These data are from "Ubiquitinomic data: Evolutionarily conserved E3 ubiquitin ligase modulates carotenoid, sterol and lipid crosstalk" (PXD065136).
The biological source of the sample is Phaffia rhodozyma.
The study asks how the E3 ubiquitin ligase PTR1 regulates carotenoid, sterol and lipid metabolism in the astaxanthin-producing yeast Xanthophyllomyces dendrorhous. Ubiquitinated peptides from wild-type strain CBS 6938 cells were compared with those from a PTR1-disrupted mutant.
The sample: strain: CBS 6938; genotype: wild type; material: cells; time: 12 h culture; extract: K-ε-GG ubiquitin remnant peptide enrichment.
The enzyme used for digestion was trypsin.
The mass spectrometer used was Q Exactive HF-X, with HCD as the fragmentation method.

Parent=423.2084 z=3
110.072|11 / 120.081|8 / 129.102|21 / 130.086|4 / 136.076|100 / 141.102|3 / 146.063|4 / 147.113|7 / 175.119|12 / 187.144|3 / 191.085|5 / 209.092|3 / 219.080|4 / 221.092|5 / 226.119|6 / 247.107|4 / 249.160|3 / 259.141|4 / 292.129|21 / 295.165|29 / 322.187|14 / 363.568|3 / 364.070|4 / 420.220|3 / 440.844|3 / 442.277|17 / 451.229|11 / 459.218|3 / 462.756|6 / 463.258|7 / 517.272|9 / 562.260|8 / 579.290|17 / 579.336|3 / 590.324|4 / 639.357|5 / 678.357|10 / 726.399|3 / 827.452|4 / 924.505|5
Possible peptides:
1. MSEK[GG]VQEFR [confident]
Molecular formula: C53H86N16O18S
Calculated monoisotopic mass: 1266.6027 Da
Explained intensity: 25%
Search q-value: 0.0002
Protein match: DNA helicase (A0A0F7SLT8)
Organism: Phaffia rhodozyma
Fragment matches: F immonium = 120.081; y1 = 175.119; a2 = 191.085; b2 = 219.080; y3²⁺ = 226.119; y2 = 322.187; y3 = 451.229; int(SEK[GG]) = 459.218; y4-NH3 = 562.260; y4 = 579.290; y5 = 678.357